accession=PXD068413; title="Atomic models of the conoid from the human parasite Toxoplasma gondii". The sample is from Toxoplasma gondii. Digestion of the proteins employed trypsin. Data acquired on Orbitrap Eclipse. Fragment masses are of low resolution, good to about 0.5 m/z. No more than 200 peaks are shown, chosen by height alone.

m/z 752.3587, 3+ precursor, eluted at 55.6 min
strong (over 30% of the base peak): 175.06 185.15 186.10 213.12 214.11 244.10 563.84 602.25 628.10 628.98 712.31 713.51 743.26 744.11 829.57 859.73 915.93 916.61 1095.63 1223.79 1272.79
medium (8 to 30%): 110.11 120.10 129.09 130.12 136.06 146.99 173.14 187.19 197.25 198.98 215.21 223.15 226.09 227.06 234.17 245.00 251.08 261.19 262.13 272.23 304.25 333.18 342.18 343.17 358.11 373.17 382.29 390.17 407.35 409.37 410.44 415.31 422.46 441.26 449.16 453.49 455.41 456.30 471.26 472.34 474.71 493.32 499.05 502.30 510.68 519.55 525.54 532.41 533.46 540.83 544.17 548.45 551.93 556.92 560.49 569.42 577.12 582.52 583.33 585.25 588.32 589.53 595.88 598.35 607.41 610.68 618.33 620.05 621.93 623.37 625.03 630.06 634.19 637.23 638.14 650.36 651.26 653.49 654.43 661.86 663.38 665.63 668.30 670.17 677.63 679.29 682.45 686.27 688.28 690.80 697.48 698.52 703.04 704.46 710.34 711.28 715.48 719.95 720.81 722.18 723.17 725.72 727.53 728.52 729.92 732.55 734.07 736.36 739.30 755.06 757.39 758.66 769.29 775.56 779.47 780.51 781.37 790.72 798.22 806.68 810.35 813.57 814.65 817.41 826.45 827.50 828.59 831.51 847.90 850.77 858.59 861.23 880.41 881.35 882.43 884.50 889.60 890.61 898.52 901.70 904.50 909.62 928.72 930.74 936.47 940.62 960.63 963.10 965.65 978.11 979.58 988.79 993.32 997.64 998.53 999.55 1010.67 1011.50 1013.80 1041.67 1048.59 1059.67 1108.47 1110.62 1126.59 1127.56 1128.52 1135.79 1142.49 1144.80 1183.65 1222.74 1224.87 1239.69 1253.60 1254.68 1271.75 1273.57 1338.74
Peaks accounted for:
H immonium 110.11
Y immonium 136.06
y1 or a2 146.99
b2 175.06
y2 234.17
b3-H2O 244.10
b3 262.13
y3 333.18
y4 493.32
y6 679.29
y16 2+ 758.66
y18 2+ 859.73
y19 2+ 915.93
y9 936.47
y20 2+ 997.64
y13 1272.79
Candidates, best first:
#1 SSSYLSDATAHAAGSAVSVC[Carbamidomethyl]VSK: 99%
Mods: carbamidomethylation on C20
Elemental formula: C93H151N27O36S
Calculated monoisotopic mass: 2254.0536 Da
Explained intensity: 12%
Backbone bonds with an ion: 11 of 22
Source protein: Transmembrane 9 superfamily member (TGME49_283730, S8FBC1)
Taxon: Toxoplasma gondii
Precursor neutral mass: 2254.054 Da